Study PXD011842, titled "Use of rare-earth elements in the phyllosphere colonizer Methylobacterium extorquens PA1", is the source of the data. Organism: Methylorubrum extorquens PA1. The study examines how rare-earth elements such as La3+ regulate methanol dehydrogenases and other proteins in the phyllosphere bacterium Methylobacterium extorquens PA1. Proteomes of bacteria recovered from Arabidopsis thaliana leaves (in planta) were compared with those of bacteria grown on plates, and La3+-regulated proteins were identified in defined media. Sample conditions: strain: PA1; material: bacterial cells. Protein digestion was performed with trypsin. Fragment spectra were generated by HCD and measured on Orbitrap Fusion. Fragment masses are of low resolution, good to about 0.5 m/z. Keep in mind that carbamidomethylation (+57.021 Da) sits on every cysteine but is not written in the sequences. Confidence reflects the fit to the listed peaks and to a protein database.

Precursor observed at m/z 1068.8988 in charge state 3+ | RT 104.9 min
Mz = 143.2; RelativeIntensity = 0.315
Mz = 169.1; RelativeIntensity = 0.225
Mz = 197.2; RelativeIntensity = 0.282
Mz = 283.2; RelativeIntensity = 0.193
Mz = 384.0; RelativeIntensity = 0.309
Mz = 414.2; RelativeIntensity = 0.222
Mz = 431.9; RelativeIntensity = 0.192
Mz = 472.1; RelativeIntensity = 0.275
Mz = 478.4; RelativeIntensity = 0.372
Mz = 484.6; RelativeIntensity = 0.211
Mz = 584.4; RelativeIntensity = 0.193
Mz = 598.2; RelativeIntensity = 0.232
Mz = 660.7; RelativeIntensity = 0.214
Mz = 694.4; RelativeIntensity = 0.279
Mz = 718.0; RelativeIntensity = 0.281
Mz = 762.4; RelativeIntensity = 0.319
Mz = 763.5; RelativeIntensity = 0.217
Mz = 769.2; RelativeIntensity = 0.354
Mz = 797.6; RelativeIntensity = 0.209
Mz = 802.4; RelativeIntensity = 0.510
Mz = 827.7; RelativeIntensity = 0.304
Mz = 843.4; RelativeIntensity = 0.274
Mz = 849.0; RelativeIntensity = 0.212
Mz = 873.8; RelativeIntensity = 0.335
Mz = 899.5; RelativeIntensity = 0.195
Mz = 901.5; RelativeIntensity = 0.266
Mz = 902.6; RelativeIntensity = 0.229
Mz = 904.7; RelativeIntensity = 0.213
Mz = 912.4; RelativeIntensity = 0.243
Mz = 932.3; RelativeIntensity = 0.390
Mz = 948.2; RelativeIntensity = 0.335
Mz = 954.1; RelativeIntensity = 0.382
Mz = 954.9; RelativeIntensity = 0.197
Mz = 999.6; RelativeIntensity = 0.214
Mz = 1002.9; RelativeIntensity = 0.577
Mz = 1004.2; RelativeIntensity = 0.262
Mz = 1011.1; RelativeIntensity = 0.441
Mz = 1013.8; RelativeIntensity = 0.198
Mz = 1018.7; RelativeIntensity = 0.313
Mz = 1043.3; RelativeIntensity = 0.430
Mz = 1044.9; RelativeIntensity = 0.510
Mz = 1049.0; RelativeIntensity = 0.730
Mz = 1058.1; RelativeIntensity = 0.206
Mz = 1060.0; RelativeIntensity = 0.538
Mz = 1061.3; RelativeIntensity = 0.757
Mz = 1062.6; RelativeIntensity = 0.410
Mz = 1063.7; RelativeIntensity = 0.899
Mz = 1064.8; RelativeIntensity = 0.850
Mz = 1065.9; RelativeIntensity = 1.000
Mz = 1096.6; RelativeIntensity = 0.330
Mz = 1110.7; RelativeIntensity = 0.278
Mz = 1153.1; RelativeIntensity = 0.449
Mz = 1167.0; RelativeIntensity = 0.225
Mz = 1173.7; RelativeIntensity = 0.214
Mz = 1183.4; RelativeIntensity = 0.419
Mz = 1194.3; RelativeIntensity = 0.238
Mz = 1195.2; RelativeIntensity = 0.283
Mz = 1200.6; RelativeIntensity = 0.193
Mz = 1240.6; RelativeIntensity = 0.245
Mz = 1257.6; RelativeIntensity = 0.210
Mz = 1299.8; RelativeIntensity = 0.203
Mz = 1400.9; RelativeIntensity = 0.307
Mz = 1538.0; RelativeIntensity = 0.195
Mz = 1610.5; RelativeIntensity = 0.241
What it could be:
1. NAVVLAHNYQAPEIFHTVADIVGDSLALAR, good, 90%
Modified residues: none | Formula: C144H226N40O43 | Calculated monoisotopic mass: 3203.6727 Da | From protein: Quinolinate synthase (nadA, A0A2N9AQX7) | Residues: 52-81 | Species: Methylorubrum extorquens | Precursor neutral mass: 3203.675 Da | Residues the ladder does not order: N1-V4, L5-Q10, A11-E13, F15-H16, A19-I21, G23-A29
Peak annotations:
y(8)	802.4
y(9)	901.5
y(12)	1200.6
y(13)	1299.8
y(14)	1400.9
y(16)^2	843.4
y(17)^2	899.5
b(4)	384.0
b(10)	1110.7
b(18)^2	1002.9
b(29)^3	1011.1
b(2)-17	169.1
y(15)^2 or b(21)^3	769.2